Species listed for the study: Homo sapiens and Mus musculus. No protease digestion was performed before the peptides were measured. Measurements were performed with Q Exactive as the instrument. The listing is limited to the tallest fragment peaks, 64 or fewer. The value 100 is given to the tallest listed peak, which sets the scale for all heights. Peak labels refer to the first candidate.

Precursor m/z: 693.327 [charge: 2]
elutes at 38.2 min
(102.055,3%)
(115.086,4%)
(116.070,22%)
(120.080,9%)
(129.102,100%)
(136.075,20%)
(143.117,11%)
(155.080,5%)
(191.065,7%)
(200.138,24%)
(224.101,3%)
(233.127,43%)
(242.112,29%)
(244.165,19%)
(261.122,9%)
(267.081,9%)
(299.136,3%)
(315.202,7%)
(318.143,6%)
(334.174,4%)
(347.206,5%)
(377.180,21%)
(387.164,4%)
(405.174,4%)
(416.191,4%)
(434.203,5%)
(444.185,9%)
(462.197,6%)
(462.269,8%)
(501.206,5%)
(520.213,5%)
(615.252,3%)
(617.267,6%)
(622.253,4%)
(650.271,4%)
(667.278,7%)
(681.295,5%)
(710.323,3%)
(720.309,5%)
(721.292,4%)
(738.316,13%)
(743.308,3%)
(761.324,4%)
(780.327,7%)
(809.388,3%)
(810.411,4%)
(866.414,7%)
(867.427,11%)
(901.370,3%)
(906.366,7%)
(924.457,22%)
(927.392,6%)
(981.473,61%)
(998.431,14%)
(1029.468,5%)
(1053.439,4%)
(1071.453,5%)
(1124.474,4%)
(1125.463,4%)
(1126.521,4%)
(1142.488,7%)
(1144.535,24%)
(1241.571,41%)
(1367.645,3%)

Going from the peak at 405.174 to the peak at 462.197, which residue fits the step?
A residue mass of 57.021, that of glycine (G), matches the observed gap of 57.023.

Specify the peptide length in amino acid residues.
Peptide length = 14 residues.

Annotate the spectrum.
116.07: y1 +P | 244.17: y2 +K | 315.20: y3 +A | 462.27: y4 +F | 810.41: y7 +GQY | 867.43: y8 +G | 924.46: y9 +G | 981.47: y10 +G | 1144.54: y11 +Y | 242.11: b3 +SGP | 405.17: b4 +Y | 462.20: b5 +G | 761.32: b9 | 1071.45: b11 +YF | 1142.49: b12 +A | 224.10: b3-H2O | 387.16: b4-H2O | 444.19: b5-H2O | 501.21: b6-H2O | 615.25: b8-H2O | 743.31: b9-H2O | 906.37: b10-H2O | 1053.44: b11-H2O | 1124.47: b12-H2O | 1125.46: b12-NH3 | 377.18: a4 | 434.20: a5 | 155.08: GP internal | 200.14: AK internal | 233.13: PY-CO internal | 261.12: PY internal | 318.14: GPY internal | 347.21: FAK internal | 120.08: F immonium | 136.08: Y immonium

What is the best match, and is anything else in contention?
{"SGPYGGGGQYFAKP": "99%"}

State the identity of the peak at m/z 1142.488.
The signal at m/z 1142.488 corresponds to b12, namely the first 12 residues (SGPYGGGGQYFA), charge 1+.

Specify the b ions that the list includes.
b3, b4, b5, b9, b11 and b12.